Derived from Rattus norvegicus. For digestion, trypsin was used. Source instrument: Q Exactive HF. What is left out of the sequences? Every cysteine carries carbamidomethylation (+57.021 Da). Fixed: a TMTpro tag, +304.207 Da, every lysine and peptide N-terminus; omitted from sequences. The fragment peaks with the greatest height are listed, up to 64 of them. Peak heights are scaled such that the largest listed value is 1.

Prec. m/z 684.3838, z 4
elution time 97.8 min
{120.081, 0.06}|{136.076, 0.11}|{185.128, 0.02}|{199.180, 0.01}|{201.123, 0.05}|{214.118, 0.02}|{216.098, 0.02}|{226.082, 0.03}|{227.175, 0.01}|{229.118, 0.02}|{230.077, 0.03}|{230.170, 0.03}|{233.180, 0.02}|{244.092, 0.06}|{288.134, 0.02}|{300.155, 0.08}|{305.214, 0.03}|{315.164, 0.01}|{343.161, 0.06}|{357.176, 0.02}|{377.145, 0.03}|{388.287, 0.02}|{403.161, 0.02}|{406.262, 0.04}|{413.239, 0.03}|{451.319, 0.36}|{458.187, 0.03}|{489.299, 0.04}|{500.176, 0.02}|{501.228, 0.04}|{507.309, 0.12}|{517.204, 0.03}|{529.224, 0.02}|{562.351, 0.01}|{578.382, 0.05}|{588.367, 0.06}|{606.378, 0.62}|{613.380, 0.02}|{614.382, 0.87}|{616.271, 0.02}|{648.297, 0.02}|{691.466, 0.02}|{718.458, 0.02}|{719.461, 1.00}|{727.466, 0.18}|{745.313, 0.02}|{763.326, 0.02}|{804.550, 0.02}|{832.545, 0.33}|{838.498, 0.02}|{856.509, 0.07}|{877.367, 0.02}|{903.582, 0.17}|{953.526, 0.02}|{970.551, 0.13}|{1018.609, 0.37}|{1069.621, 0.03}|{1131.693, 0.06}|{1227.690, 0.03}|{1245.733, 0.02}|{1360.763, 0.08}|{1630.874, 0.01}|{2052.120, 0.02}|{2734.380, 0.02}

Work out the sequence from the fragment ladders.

A neutral mass of 2733.506 Da follows from the precursor at m/z 684.3838 with charge 4+.

The y ions, taken from the C-terminus, build up from water plus a proton (19.018):
y1 451.319: +432.301 = K(+304.21)
y2 614.382: +163.063 = Y
y3 727.466: +113.084 = L/I
y4 856.509: +129.043 = E
y5 970.551: +114.042 = N
y6 1069.621: +99.070 = V
y8 1227.690: +158.069 = a gap that fits A + S, or G + T (order open)
Mass difference, last y ion to MH+: 1506.82 = a gap that this step does not resolve

b ions in order from the N-terminus, measured from a proton (1.007):
b1 406.262: +405.255 = T with the terminal +304.21
b2 507.309: +101.047 = T
b3 606.378: +99.069 = V
b4 719.461: +113.083 = L/I
b5 832.545: +113.084 = L/I
b6 903.582: +71.037 = A
b7 1018.609: +115.027 = D
b8 1131.693: +113.084 = L/I
b9 1245.733: +114.040 = N
b10 1360.763: +115.030 = D

b 1360.763 plus y 1227.690 differs from the neutral mass plus two protons by 147.07 = F

These singly charged ions give only part of the sequence: TTVLLADLNDF[158.069]VNELYK. Leu and Ile weigh the same, so both are written L.

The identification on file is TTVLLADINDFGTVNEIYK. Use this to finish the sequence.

158.069 = GT (calculated 158.069)
Peptide mass: 2733.509 Da (calculated).

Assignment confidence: very high
Annotation:
m/z 719.461: b4+
m/z 614.382: y2+
m/z 606.378: b3+
m/z 1018.609: b7+
m/z 451.319: y1+
m/z 832.545: b5+
m/z 727.466: y3+
m/z 903.582: b6+
m/z 970.551: y5+
m/z 507.309: b2+
m/z 136.076: immonium Y
m/z 1360.763: b10+
m/z 300.155: int. LAD
m/z 856.509: y4+
m/z 1131.693: b8+
m/z 588.367: b3-H2O+
m/z 120.081: immonium F
m/z 244.092: int. NE
m/z 343.161: int. DIN
m/z 578.382: a3+
m/z 201.123: int. TV
m/z 489.299: b2-H2O+
m/z 406.262: b1+
m/z 305.214: tag ion
m/z 230.077: int. ND
m/z 1227.690: y8+
m/z 1069.621: y6+
m/z 413.239: int. LLAD
m/z 377.145: int. NDF
m/z 458.187: int. DIND
m/z 226.082: int. NE-H2O
m/z 691.466: a4+
m/z 357.176: int. NEI
m/z 838.498: y4-H2O+
m/z 214.118: int. VN
m/z 229.118: int. DI
m/z 216.098: int. NE-CO
m/z 953.526: y5-NH3+
m/z 185.128: int. LA
m/z 1245.733: b9+
m/z 804.550: a5+
m/z 315.164: int. TVN
m/z 199.180: int. LL-CO
m/z 227.175: int. LL